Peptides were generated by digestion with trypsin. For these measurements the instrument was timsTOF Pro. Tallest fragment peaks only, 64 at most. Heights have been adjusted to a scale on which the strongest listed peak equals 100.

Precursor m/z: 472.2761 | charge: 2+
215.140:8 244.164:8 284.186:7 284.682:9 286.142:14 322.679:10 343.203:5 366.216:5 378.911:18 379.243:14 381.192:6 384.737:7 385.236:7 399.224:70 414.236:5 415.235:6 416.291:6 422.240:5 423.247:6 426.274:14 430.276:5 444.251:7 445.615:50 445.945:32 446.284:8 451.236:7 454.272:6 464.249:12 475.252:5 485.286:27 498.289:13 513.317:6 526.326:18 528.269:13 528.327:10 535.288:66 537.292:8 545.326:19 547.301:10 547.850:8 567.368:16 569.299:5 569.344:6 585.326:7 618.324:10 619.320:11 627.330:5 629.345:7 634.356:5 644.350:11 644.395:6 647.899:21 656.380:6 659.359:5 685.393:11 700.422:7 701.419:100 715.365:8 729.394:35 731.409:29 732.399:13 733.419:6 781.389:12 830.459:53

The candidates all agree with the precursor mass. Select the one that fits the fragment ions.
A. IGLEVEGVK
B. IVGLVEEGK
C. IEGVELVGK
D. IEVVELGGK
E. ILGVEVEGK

C = IEGVELVGK. Tally of matched b and y ions: 1 for A, 1 for B, 7 for C, 2 for D and 1 for E.

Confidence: near certain, 99%
Peak annotations: y4 at 416.291, y5 at 545.326, y6 at 644.395, y7 at 701.419, y8 at 830.459, b4 at 399.224, b5 at 528.269, a2 at 215.140, internal EGV at 286.142